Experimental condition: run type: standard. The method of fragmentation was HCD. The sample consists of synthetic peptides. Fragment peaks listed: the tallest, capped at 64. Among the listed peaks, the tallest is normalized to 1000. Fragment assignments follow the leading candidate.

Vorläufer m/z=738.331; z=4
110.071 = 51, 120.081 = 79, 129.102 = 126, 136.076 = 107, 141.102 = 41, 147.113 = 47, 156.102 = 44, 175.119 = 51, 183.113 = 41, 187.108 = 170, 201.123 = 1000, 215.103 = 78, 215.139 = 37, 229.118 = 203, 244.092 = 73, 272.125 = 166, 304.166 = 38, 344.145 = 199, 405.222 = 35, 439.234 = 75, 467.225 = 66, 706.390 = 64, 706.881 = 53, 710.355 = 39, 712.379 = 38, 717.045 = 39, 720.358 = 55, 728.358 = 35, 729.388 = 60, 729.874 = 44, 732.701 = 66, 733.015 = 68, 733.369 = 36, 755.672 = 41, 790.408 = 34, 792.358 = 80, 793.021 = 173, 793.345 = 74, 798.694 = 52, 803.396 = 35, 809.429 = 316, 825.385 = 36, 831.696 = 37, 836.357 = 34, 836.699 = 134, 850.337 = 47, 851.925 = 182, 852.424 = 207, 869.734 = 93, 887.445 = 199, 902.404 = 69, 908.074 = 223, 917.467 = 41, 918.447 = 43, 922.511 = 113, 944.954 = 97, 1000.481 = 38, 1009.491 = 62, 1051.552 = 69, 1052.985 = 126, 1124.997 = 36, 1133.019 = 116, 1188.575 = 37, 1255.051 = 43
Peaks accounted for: 175.119 (y1 +R), 712.379 (y5), 809.429 (y6 +P), 405.222 (y6++), 922.511 (y7 +L), 1051.552 (y8 +E), 803.396 (y12++), 851.925 (y13++ +P), 887.445 (y14++ +A), 944.954 (y15++ +D), 1009.491 (y16++ +E), 1052.985 (y17++ +S), 1133.019 (y18++ +C(cam)), 755.672 (y18+++), 836.699 (y20+++ +DQ), 869.734 (y21+++ +V), 908.074 (y22+++ +D), 229.118 (b2 +DI), 344.145 (b3 +D), 729.874 (y11-H2O++), 1000.481 (y16-H2O++), 201.123 (a2), 187.108 (internal-DV-CO), 215.103 (internal-DV), 244.092 (internal-DQ), 110.071 (H immonium), 120.081 (F immonium), 136.076 (Y immonium), 852.424 (y13++ M+1)
Proposed sequence: DIDVDQC(cam)SEDAPEKC(cam)HELPYFNIR
Est. probability: 99%
Mods: carbamidomethylation on C7 and carbamidomethylation on C15
Molecular formula: C125H188N34O45S2
Share of listed intensity explained: 67%
Precursor neutral mass: 2949.295 Da
Residues the ladder does not order: D1-I2, D5-Q6, E13-H16, Y20-I23